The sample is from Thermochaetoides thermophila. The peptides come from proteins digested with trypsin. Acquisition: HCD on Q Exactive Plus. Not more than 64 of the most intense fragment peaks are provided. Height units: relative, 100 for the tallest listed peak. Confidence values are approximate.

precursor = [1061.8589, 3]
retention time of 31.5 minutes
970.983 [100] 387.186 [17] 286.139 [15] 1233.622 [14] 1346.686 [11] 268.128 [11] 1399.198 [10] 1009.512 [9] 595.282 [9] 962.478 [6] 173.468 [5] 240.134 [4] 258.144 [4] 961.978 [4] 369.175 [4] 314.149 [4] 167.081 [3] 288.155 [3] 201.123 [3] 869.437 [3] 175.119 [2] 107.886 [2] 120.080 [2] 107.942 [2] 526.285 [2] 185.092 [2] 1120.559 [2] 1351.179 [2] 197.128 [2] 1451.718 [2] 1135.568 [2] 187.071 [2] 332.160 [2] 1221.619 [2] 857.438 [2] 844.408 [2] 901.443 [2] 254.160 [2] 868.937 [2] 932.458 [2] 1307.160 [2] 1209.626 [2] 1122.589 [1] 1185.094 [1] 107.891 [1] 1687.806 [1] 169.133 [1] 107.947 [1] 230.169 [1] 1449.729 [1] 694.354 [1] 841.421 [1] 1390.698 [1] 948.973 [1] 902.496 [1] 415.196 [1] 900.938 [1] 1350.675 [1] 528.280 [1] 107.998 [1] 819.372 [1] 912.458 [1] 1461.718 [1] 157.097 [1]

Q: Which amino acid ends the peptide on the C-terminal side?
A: That is arginine (R).

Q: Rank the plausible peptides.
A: (ac)-GSVTPSFPVLTDPRPEDHSLPAFMVSTTR (98%)

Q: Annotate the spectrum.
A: imm. F = 120.080, internal PS-CO = 157.097, internal PS-H2O = 167.081, internal PV-CO = 169.133, y1+ = 175.119, internal PS = 185.092, b2+ = 187.071, internal PV = 197.128, internal VT = 201.123, internal PR = 254.160, a3+ = 258.144, b3-H2O+ = 268.128, b3+ = 286.139, internal SVT = 288.155, internal PSF-H2O = 314.149, internal PSF = 332.160, b4-H2O+ = 369.175, b4+ = 387.186, internal PVLTD = 526.285, internal PSFPV = 528.280, internal PRPED = 595.282, y6+ = 694.354, y7+ = 841.421, y15++ = 844.408, y8+ = 912.458, y17-H2O++ = 961.978, y17-NH3++ = 962.478, y17++ = 970.983, y9+ = 1009.512, y10+ = 1122.589, y20++ = 1135.568, y21++ = 1185.094, y11+ = 1209.626, y22++ = 1233.622, y23++ = 1307.160, y12+ = 1346.686, y24++ = 1350.675, y24++ M+1 = 1351.179, y25-NH3++ = 1390.698, y25++ = 1399.198, y26++ = 1449.729, y13+ = 1461.718, y15+ = 1687.806